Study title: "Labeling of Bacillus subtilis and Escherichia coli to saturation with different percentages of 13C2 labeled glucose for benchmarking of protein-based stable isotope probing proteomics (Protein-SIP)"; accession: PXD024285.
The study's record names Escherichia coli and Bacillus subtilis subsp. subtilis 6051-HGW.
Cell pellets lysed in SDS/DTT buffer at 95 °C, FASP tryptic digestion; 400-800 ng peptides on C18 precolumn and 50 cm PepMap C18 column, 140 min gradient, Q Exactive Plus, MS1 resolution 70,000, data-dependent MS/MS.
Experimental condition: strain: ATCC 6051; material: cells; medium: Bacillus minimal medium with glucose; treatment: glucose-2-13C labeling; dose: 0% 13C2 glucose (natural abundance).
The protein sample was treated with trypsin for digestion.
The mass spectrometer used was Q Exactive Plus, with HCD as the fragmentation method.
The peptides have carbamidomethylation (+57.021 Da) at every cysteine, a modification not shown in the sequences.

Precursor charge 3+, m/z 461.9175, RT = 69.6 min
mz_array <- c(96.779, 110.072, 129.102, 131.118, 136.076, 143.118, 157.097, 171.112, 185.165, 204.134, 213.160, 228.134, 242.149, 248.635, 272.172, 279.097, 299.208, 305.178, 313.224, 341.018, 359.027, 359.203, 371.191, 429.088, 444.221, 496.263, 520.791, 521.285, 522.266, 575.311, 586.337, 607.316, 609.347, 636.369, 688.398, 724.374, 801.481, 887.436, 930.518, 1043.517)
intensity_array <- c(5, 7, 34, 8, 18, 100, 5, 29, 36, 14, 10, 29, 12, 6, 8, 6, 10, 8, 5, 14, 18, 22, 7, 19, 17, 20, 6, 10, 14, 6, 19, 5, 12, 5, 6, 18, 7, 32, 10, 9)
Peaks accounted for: a2 (143.118), int. GV-CO (129.102), y7 (887.436), b3 (228.134), b2 (171.112), y3 (359.203), y4 (496.263), y6 (724.374), Y immonium (136.076), y7 2+ (444.221), y9 2+ (522.266), y5 (609.347), y9 (1043.517), y5 2+ (305.178), y2 (272.172), H immonium (110.072), y4 2+ (248.635), int. YD (279.097), y11 2+ (607.316), int. GV (157.097)
Proposed peptide: GLGLGVYDIHSPR
Est. probability: 0.99
Modifications: none; Monoisotopic mass: 1382.7306 Da; Error: +0.0 ppm; Bond coverage: 9 of 12; Species: Bacillus subtilis; Neutral mass: 1382.731 Da